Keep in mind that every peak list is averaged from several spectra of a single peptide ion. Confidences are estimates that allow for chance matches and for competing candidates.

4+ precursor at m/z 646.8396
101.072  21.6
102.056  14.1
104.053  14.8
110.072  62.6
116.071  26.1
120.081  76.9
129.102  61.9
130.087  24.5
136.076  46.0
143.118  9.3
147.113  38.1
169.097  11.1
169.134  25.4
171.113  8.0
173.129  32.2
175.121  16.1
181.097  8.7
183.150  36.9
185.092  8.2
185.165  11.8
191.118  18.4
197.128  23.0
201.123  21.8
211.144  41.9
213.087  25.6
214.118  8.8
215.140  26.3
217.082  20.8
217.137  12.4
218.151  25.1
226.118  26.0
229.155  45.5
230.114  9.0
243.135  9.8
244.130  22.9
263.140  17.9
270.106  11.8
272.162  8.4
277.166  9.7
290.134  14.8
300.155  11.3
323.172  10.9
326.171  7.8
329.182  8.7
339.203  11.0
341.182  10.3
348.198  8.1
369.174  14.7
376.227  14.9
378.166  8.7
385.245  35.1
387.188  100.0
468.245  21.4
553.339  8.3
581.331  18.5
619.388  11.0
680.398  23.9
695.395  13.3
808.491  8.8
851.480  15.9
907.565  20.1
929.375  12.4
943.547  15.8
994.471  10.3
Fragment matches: 120.081 [immonium F] | 110.072 [immonium H] | 129.102 [y1-H2O] | 229.155 [y2-NH3] | 147.113 [y1] | 173.129 [a2] | 215.140 [y4-NH3++] | 130.087 [y1-NH3] | 201.123 [b2] | 101.072 [immonium Q] | 943.547 [y9] | 102.056 [immonium E] | 695.395 [y19+++]
Candidate: ISNGEGVERVFQTHSPVVDSISVK, 60%

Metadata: The origin of the sample is Escherichia coli. Fragmentation type: HCD.